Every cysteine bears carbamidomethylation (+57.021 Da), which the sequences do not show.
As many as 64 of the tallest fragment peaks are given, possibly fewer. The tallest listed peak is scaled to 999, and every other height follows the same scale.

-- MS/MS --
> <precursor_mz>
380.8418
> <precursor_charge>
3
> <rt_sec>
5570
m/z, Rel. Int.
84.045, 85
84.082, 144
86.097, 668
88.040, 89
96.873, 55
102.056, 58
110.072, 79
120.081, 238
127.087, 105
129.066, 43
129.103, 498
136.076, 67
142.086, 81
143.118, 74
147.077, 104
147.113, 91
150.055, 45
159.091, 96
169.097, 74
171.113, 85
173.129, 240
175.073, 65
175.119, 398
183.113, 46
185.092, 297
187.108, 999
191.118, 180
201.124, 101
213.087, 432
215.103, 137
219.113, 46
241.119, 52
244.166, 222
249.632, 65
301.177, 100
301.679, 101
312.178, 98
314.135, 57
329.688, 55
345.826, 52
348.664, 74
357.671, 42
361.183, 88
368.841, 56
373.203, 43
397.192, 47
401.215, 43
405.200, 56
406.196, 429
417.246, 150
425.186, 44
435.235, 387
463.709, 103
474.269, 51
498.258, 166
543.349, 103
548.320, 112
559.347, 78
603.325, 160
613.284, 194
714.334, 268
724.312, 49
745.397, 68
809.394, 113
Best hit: DVDPTDWHR
Confidence: 0.99
Modified residues: none
Chemical formula: C49H69N15O17
Precursor mass error: +3.5 ppm
Explained intensity: 36%
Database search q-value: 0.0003
Neutral mass: 1139.504 Da
Residues whose order the peaks leave open: D1-V2
Peaks accounted for:
m/z 175.119: y1+
m/z 312.178: y2+
m/z 498.258: y3+
m/z 249.632: y3++
m/z 613.284: y4+
m/z 714.334: y5+
m/z 357.671: y5++
m/z 406.196: y6++
m/z 463.709: y7++
m/z 215.103: b2+
m/z 241.119: y3-NH3++
m/z 348.664: y5-H2O++
m/z 397.192: y6-H2O++
m/z 88.040: a1+
m/z 187.108: a2+
m/z 314.135: int DPT
m/z 110.072: Imm-H
m/z 159.091: Imm-W

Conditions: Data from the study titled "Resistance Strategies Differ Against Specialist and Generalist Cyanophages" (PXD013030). Digest: trypsin. Instrument: Q Exactive (fragmentation by HCD).